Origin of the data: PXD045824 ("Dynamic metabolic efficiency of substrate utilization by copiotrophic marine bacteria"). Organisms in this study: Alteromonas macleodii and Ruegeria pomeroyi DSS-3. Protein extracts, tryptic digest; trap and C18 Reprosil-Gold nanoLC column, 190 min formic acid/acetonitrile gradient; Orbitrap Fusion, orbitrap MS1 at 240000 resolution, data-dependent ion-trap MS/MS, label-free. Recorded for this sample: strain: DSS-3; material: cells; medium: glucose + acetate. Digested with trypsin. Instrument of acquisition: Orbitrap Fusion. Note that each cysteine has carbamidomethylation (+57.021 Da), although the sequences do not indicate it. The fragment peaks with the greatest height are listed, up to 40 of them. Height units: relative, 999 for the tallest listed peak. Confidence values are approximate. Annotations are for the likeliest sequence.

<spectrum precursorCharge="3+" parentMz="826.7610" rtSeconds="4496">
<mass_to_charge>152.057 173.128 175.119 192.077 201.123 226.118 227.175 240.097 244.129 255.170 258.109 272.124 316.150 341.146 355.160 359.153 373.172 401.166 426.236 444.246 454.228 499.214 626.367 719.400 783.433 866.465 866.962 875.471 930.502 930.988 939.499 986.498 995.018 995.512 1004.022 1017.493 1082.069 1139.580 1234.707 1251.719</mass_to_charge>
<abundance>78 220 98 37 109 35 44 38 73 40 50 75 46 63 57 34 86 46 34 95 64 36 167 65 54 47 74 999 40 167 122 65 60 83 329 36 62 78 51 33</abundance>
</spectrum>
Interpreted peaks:
* 175.119 = y1 +R
* 1251.719 = y11
* 626.367 = y11 2+
* 719.400 = y13 2+ +GE
* 783.433 = y15 2+ +GA
* 875.471 = y17 2+ +PS
* 939.499 = y18 2+ +Q
* 1004.022 = y19 2+ +E
* 1082.069 = y21 2+ +GV
* 1139.580 = y22 2+ +D
* 201.123 = b2 +SI
* 316.150 = b3 +D
* 373.172 = b4 +G
* 1234.707 = y11-NH3
* 866.465 = y17-H2O 2+
* 866.962 = y17-NH3 2+
* 930.502 = y18-H2O 2+
* 930.988 = y18-NH3 2+
* 995.018 = y19-H2O 2+
* 995.512 = y19-NH3 2+
* 355.160 = b4-H2O
* 454.228 = b5-H2O
* 173.128 = a2
* 226.118 = int. QP
* 240.097 = int. EQ-H2O
* 258.109 = int. EQ
* 272.124 = int. DGV
* 401.166 = int. DGVE
* 499.214 = int. PSGAGE
Putative IDs:
* SIDGVEQPSGAGEPLAVNQANLRR (confidence 90%)
Calculated mass: 2477.2623 Da; Precursor mass error: -0.4 ppm; Bond coverage: 10 of 23; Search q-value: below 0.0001; Source protein: Penicillin-binding protein 2 (pbpA, Q5LWC5); Residues: 480-503